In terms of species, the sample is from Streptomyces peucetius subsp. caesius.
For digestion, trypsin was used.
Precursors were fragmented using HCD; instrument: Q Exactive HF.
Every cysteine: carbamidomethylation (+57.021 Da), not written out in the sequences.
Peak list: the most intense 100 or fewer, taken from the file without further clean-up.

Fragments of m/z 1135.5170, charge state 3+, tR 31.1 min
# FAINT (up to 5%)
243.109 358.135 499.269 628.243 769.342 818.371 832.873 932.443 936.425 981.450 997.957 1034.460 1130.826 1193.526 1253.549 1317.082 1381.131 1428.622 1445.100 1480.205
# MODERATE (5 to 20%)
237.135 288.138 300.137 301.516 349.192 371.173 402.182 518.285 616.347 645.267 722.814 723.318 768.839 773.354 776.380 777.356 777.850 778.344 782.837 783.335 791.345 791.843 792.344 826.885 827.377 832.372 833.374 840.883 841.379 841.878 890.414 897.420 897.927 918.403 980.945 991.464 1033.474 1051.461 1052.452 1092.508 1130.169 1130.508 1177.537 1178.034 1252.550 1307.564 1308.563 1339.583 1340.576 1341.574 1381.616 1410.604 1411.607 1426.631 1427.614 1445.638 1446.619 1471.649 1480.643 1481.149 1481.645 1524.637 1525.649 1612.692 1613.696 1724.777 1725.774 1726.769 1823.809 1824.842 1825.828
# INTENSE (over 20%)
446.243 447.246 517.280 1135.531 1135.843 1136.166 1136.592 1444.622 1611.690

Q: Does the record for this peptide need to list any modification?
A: No, there is none to report.

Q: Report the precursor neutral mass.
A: First m/z − 1.00728, then × 3: 3403.529 Da.

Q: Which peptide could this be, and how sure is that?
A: MGVNQDKYDAANHHVISNASCTTNCVAPMAK
Match confidence: near certain, 99%
Lower-ranked matches: none found

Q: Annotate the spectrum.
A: 237.135 HV internal, 243.109 NQ internal, 288.138 b(3)+, 300.137 APM internal, 349.192 y(3)+, 358.135 NQD internal, 371.173 APMA internal, 402.182 b(4)+, 446.243 y(4)+, 447.246 y(4)+ iso1, 517.280 y(5)+, 518.285 y(5)+ iso1, 616.347 y(6)+, 628.243 b(6)-NH3+, 645.267 b(6)+, 722.814 b(13)++, 723.318 b(13)++ iso1, 773.354 b(7)+, 776.380 y(7)+, 782.837 b(14)-NH3++, 783.335 b(14)-NH3++ iso1, 791.345 b(14)++, 791.843 b(14)++ iso1, 792.344 b(14)++ iso2, 832.372 b(15)-NH3++, 832.873 b(15)-NH3++ iso1, 833.374 b(15)-NH3++ iso2, 840.883 b(15)++, 841.379 b(15)++ iso1, 841.878 b(15)++ iso2, 890.414 y(8)+, 897.420 b(16)++, 897.927 b(16)++ iso1, 918.403 b(8)-H2O+, 932.443 b(17)-NH3++, 936.425 b(8)+, 980.945 y(18)++, 981.450 y(18)++ iso1, 991.464 y(9)+, 997.957 b(18)++, 1033.474 b(19)++, 1051.461 b(9)+, 1092.508 y(10)+, 1177.537 y(22)++, 1178.034 y(22)++ iso1, 1193.526 b(11)+, 1252.550 y(11)+, 1253.549 y(11)+ iso1, 1307.564 b(12)+, 1308.563 b(12)+ iso1, 1339.583 y(12)+, 1340.576 y(12)+ iso1, 1341.574 y(12)+ iso2, 1410.604 y(13)+, 1411.607 y(13)+ iso1, 1426.631 b(13)-H2O+, 1427.614 b(13)-NH3+, 1428.622 b(13)-NH3+ iso1, 1444.622 b(13)+, 1471.649 b(27)-NH3++, 1524.637 y(14)+, 1525.649 y(14)+ iso1, 1611.690 y(15)+, 1612.692 y(15)+ iso1, 1613.696 y(15)+ iso2, 1724.777 y(16)+, 1725.774 y(16)+ iso1, 1726.769 y(16)+ iso2, 1823.809 y(17)+

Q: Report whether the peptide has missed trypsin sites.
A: 1 altogether: after K7.

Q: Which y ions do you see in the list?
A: y3, y4, y5, y6, y7, y8, y9, y10, y11, y12, y13, y14, y15, y16, y17, y18 and y22.

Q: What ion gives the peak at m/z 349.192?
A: The m/z 349.192 peak is y(3)+, meaning the last 3 residues (MAK), charge 1+.

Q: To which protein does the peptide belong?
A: Type I glyceraldehyde-3-phosphate dehydrogenase (gap, A0ABY6I3E6), residues 133 to 163.